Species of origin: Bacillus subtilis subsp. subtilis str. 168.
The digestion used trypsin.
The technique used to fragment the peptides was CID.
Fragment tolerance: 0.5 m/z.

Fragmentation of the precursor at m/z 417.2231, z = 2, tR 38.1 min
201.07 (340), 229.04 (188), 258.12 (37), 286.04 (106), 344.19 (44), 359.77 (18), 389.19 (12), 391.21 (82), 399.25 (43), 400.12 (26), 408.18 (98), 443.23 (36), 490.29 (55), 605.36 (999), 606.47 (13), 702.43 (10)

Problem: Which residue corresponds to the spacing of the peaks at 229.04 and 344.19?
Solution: Observed difference: 115.15. Matching residue: aspartate (D). Residue mass: 115.03.

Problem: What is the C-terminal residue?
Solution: K = lysine.

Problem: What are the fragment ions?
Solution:
391.21	y3 +PFK
490.29	y4 +V
605.36	y5 +D
229.04	b2 +DI
344.19	b3 +D
443.23	b4 +V
201.07	a2
408.18	p-H2O^2+
606.47	y5 13C

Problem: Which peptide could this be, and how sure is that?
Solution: DIDVPFK
Match confidence: very strong, 99%
Next best: none close

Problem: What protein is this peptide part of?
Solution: Aconitate hydratase A (citB, P09339), residues 83 to 89.

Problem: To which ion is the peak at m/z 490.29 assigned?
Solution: That peak, m/z 490.29, is y4: the last 4 residues (VPFK), charge 1+.

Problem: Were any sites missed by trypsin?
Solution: Zero missed sites.

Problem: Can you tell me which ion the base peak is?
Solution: The peak at m/z 605.36 comes from y5, that is, the last 5 residues (DVPFK), charge 1+.